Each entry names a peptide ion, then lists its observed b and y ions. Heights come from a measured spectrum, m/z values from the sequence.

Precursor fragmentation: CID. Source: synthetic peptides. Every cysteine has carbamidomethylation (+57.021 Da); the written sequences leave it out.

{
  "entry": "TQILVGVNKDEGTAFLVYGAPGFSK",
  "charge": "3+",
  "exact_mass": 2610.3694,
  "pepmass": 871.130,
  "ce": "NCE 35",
  "productMz": [268.147, 332.177, 343.198, 381.213, 438.235, 456.282, 463.243, 519.785, 535.287, 555.350, 593.319, 599.327, 606.325, 612.372, 627.838, 663.346, 678.362, 679.361, 707.872, 711.440, 772.393, 787.415, 825.483, 826.409, 829.907, 843.957, 893.491, 893.954, 925.478, 953.578, 975.023, 1000.510, 1003.533, 1029.021, 1039.052, 1068.605, 1078.555, 1185.630, 1189.623, 1191.639, 1197.647, 1233.139, 1254.669, 1255.668, 1256.667, 1355.717, 1357.715, 1414.737, 1426.754, 1573.822, 1658.806, 1686.906, 1785.974, 1786.901],
  "rel_int": [3, 12, 32, 38, 36, 23, 4, 31, 816, 96, 26, 30, 371, 25, 33, 1000, 10, 15, 17, 52, 142, 95, 84, 712, 26, 461, 402, 402, 404, 50, 678, 9, 620, 73, 703, 25, 33, 134, 519, 16, 49, 66, 17, 30, 39, 15, 2, 2, 34, 2, 2, 4, 2, 3],
  "ion": ["y5^2", "y7^2", "b3", "y3", "y4", "b4", "y9^2", "y10^2", "y5", "b5", "y11^2", "b11^2", "y6", "b6", "b12^2", "y7", "b13^2", "y13^2", "y14^2", "b7", "y15^2", "b15^2", "b8", "y8", "y16^2", "b16^2", "b17^2", "y17^2", "y9", "b9", "b18^2", "y19^2", "b19^2", "y20^2", "b20^2", "b10", "y21^2", "y11", "b23^2", "y23^2", "b11", "b24^2", "b12", "y24^2", "y12", "b13", "y13", "y14", "b14", "b15", "y16", "b16", "b17", "y17"]
}

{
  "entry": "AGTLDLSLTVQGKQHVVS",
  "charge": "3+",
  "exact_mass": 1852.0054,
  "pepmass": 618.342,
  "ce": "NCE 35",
  "productMz": [205.118, 221.126, 230.114, 285.156, 304.187, 343.198, 349.203, 377.714, 441.246, 441.743, 458.225, 491.277, 541.801, 598.343, 641.859, 658.341, 697.399, 698.401, 754.421, 755.915, 771.425, 775.420, 812.457, 824.954, 862.981, 874.489, 882.479, 891.491, 971.541, 981.548, 1082.595, 1099.599, 1156.621],
  "rel_int": [27, 5, 20, 4, 5, 19, 7, 18, 42, 42, 26, 37, 149, 135, 134, 15, 23, 276, 39, 1000, 14, 20, 443, 107, 115, 143, 28, 62, 4, 6, 6, 1, 1],
  "ion": ["y2", "y4^2", "b3", "y5^2", "y3", "b4", "y6^2", "y7^2", "y4", "y8^2", "b5", "y9^2", "y10^2", "y11^2", "y12^2", "b7", "y6", "y13^2", "y7", "y14^2", "b8", "b15^2", "y15^2", "b16^2", "y16^2", "b17^2", "y8", "y17^2", "b10", "y9", "y10", "b11", "b12"]
}

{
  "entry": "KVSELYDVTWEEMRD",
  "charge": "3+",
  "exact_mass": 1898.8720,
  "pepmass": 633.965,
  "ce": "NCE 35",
  "productMz": [211.097, 228.171, 279.168, 290.146, 315.203, 340.139, 418.213, 421.186, 433.179, 444.245, 467.748, 483.703, 518.271, 533.237, 550.229, 557.329, 590.751, 611.311, 672.282, 675.832, 679.272, 720.393, 728.824, 740.354, 793.346, 805.874, 835.420, 836.862, 865.351, 886.396, 934.488, 966.399, 1035.536, 1065.467, 1180.494, 1221.615, 1343.557, 1350.658, 1456.641],
  "rel_int": [47, 38, 32, 102, 169, 111, 85, 179, 339, 273, 123, 300, 736, 226, 1000, 259, 748, 546, 77, 219, 523, 172, 165, 350, 191, 999, 825, 335, 476, 678, 370, 156, 215, 46, 11, 25, 1, 5, 1],
  "ion": ["y3^2", "b2", "b5^2", "y2", "b3", "y5^2", "b7^2", "y3", "y6^2", "b4", "b8^2", "y7^2", "b9^2", "y8^2", "y4", "b5", "y9^2", "b10^2", "y10^2", "b11^2", "y5", "b6", "y11^2", "b12^2", "y12^2", "b13^2", "b7", "y13^2", "y6", "y14^2", "b8", "y7", "b9", "y8", "y9", "b10", "y10", "b11", "y11"]
}